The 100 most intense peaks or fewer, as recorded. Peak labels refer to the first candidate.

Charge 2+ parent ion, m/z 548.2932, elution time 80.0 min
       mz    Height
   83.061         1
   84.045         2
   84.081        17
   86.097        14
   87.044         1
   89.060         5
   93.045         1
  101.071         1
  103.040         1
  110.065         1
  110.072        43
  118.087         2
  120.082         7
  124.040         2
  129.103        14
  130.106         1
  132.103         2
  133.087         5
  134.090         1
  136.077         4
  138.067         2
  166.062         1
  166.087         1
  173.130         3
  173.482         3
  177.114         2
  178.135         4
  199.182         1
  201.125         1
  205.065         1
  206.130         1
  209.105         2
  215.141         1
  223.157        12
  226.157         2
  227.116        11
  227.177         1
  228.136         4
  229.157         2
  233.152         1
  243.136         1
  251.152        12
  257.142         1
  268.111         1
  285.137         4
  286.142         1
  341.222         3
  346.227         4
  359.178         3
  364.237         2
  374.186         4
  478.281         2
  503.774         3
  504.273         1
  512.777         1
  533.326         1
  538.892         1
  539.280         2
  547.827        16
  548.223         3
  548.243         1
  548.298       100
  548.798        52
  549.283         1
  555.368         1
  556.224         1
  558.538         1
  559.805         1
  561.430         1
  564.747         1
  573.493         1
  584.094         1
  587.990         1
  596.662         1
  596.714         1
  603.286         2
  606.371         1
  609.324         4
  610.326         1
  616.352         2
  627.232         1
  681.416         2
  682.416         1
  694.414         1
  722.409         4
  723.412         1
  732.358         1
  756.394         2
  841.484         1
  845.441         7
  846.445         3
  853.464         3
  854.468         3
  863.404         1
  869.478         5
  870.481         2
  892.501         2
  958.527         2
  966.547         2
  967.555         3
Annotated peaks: y2 +HA at 227.116 | y3 +F at 374.186 | y6 +NMI at 732.358 | y7 +L at 845.441 | y8 +L at 958.527 | b2 +HL at 251.152 | b3 +L at 364.237 | b4 +N at 478.281 | b5 +M at 609.324 | b6 +I at 722.409 | b7 +F at 869.478 | b8^2+ +H at 503.774 | y2-18 at 209.105 | b3-18 at 346.227 | a2 at 223.157 | a6 at 694.414 | a7 at 841.484 | p^2+ at 548.298 | internal LL-28 at 199.182 | internal LL at 227.177 | internal LN at 228.136 | internal FH-28 at 257.142 | internal FH at 285.137 | internal LLN at 341.222 | internal LNM at 359.178 | immonium L/I at 86.097 | immonium H at 110.072 | immonium F at 120.082 | internal FH isotope at 286.142 | b8^2+ isotope at 504.273 | p^2+ isotope at 548.798 | b5 isotope at 610.326 | b6 isotope at 723.412 | y7 isotope at 846.445 | b7 isotope at 870.481
Putative peptide: HLLNMIFHA
How sure: 99%
PTMs: none
Chemical formula: C51H78N14O11S
Calculated mass: 1094.5695 Da
Mass error: +2.1 ppm
Matched intensity: 67%
Cleavages seen: 8 of 8
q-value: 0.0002
Precursor neutral mass: 1094.572 Da
Residues the ladder does not order: none

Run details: Species of origin: Homo sapiens. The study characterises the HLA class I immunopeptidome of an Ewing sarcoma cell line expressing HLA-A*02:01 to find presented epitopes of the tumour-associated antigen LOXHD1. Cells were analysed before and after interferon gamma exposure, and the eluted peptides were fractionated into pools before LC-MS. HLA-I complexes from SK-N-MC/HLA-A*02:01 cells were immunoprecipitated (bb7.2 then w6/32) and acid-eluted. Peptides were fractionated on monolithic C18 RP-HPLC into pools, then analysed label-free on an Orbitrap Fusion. Recorded for this sample: run type: fraction series; strain: SK-N-MC expressing HLA-A*02:01; material: cells; health: Ewing sarcoma; treatment: interferon gamma; dose: 100 IU/mL; time: 24 h; extract: HLA class I peptides (bb7.2 immunoprecipitation); fraction: 3. Digestion enzyme: none used. Instrument: Orbitrap Fusion; fragmentation: HCD.